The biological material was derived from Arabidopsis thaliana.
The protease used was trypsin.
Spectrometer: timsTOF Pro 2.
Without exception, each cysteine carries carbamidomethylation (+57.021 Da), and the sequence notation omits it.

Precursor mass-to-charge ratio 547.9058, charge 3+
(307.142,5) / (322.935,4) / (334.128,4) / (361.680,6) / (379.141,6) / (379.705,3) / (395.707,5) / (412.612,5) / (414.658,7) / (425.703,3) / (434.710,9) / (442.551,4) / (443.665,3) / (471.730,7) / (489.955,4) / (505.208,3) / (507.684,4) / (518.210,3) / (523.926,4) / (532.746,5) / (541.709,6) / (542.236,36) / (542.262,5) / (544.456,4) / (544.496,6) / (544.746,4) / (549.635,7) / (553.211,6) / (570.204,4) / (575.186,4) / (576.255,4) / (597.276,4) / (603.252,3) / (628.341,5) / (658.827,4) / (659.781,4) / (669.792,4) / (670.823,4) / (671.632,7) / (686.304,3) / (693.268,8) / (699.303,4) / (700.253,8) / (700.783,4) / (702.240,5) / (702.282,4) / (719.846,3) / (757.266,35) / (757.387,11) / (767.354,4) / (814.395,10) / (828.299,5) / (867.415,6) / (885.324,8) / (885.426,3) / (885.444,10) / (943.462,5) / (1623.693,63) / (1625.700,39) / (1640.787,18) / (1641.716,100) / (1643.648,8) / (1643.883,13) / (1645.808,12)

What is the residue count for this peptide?
Residues: 14.

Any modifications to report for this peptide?
Yes, this peptide carries oxidation on M10.

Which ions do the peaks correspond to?
y2	307.14
y4	553.21
y5	700.25
y6	757.27
y6^2+	379.14
y7	828.30
y7^2+	414.66
y8	885.32
y12^2+	700.78
b6	757.39
b7	814.40
b8	885.44
b9^2+	471.73
y6-CH4SO	693.27
b8-H2O	867.42
b8-NH3^2+	434.71
b12-NH3^2+	659.78
parent-NH3^3+	542.24

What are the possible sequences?
QLREETGAGM[Oxidation]MDCK
How sure: 0.95
Other possibilities: nothing close

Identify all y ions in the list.
y2, y4, y5, y6, y7, y8 and y12.

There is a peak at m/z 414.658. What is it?
m/z: 414.658 | Ion: y7^2+ | Description: the last 7 residues (AGMMDCK), charge 2+

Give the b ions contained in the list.
b6, b7, b8 and b9.